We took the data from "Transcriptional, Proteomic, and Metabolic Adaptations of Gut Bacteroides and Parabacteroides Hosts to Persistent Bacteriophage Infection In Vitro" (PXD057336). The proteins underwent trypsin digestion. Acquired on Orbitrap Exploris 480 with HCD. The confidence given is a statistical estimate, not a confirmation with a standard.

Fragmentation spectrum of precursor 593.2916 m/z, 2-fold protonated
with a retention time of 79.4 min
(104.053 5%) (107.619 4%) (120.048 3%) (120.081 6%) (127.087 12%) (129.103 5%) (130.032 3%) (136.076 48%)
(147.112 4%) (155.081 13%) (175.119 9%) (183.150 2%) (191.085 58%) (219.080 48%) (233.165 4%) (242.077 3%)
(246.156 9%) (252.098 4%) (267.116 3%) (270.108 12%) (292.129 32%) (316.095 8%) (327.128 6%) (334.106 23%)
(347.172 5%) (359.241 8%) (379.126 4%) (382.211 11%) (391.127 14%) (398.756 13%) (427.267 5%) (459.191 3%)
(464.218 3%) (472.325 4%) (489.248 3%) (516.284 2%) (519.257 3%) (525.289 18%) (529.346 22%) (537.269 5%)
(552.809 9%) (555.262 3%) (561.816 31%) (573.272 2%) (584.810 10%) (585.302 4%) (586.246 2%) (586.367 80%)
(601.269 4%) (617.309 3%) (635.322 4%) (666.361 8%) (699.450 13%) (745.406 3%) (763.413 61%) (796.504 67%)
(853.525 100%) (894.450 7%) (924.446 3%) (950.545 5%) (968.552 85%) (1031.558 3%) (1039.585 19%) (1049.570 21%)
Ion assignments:
147.112  y1 +K
666.361  y5
763.413  y6 +P
382.211  y6^2
894.450  y7 +M
292.129  b3 +AGY
129.103  y1-H2O
104.053  imm(M)
120.081  imm(F)
136.076  imm(Y)
Putative peptide: AGYMPPFFQK
Reliability: 0.90
Mods: none
Chemical formula: C58H80N12O13S
Theoretical neutral mass: 1184.5689 Da
Precursor error: -0.2 ppm
Explained intensity: 19%
Cleavages seen: 4 of 9
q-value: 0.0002
Probably mixed in: M(ox)ADGPLGGLLAR [z=2] - y1 175.119, b2 219.080, y2 246.156, b3 334.106, y3 359.241, b4 391.127, y4 472.325, y5 529.346, y6 586.367, b6 601.269, y7 699.450, y8 796.504, y9 853.525, y10 968.552, y11 1039.585